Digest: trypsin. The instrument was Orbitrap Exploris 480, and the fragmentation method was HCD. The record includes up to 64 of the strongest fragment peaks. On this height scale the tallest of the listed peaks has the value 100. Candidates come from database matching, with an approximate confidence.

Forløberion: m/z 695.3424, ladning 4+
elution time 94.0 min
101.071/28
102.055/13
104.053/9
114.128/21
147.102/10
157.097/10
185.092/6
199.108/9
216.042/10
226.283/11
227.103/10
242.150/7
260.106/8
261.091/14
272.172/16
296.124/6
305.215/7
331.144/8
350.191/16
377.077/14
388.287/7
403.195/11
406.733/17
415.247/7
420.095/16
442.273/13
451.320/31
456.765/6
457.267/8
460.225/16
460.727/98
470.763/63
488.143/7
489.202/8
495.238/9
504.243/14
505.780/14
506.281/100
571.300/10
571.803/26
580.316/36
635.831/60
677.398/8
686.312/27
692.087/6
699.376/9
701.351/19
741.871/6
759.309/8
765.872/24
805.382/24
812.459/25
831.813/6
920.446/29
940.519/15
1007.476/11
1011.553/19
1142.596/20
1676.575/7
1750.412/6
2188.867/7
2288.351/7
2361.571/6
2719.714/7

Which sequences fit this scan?
(tmtpro)-HQELQAMQMELQSPEY(ph)K(tmtpro)
ID confidence: very strong

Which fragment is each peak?
101.071 (immonium Q); 102.055 (immonium E); 104.053 (immonium M); 157.097 (int(SP-CO)); 185.092 (int(SP)); 199.108 (int(PE-CO)); 216.042 (immonium Y(ph)); 227.103 (int(PE)); 242.150 (int(LQ)); 260.106 (int(MQ)); 261.091 (int(ME)); 305.215 (tag ion); 331.144 (int(QAM)); 350.191 (b3++); 403.195 (y3-H2O++); 406.733 (b4++); 442.273 (b1+); 451.320 (y1+); 460.727 (y4++); 470.763 (b5++); 495.238 (y5-H2O++); 504.243 (y5++); 506.281 (b6++); 571.803 (b7++); 635.831 (b8++); 699.376 (b3+); 701.351 (b9++); 765.872 (b10++); 805.382 (y3-H2O+); 812.459 (b4+); 920.446 (y4+); 940.519 (b5+); 1007.476 (y5+); 1011.553 (b6+); 1142.596 (b7+)